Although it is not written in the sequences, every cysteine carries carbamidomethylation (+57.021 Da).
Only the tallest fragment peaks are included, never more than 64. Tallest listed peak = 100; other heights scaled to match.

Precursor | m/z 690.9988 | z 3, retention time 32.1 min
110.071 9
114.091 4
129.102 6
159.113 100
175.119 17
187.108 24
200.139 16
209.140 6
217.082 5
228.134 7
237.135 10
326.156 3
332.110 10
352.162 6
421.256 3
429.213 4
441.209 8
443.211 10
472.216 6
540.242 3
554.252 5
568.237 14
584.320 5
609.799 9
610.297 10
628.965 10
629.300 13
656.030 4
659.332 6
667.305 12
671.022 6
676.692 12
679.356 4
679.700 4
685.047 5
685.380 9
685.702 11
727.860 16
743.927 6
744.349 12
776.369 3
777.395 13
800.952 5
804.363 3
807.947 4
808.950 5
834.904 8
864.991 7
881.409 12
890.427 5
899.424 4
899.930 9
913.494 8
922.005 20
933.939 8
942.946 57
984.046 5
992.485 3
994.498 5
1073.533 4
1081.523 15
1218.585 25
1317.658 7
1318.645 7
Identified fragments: immonium H 110.071 | a2 159.113 | y1 175.119 | b2 187.108 | int VH-CO 209.140 | int SE 217.082 | int VH 237.135 | int SED 332.110 | int DVH 352.162 | y3 421.256 | y6^2 441.209 | y4 584.320 | y9^2 609.799 | y9^2 13C 610.297 | y15^3 628.965 | y15^3 13C 629.300 | y10^2 659.332 | y11^2 727.860 | y5 744.349 | y12^2 777.395 | y13^2 834.904 | y6 881.409 | y14-H2O^2 890.427 | y14^2 899.424 | y15-H2O^2 933.939 | y15^2 942.946 | y16^2 992.485 | y7 994.498 | y8 1081.523 | y9 1218.585 | y10 1317.658
Possible identities: {"SVSEDVHVHSLHCYFVR": "99%"}
PTMs: only the fixed ones
Calculated monoisotopic mass: 2069.9741 Da
Error: +0.2 ppm
Share of listed intensity explained: 65%
Bond coverage: 15 of 16
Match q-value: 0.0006
Organism: Homo sapiens
Neutral mass: 2069.975 Da
Order taken from the database: F15-V16

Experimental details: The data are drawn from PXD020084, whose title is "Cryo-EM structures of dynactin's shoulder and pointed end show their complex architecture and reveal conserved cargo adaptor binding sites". Sample source (organism): Homo sapiens. Conditions of this sample: run type: fraction series; material: purified dynactin complex from brain; treatment: BS3 crosslinking; dose: 1.5 mM BS3; time: 2 hours crosslinking at 4 °C; extract: strong cation exchange crosslink enrichment; fraction: SCX fractions 24-27. The peptides come from proteins digested with trypsin. What were the spectra measured on? Orbitrap Fusion Lumos.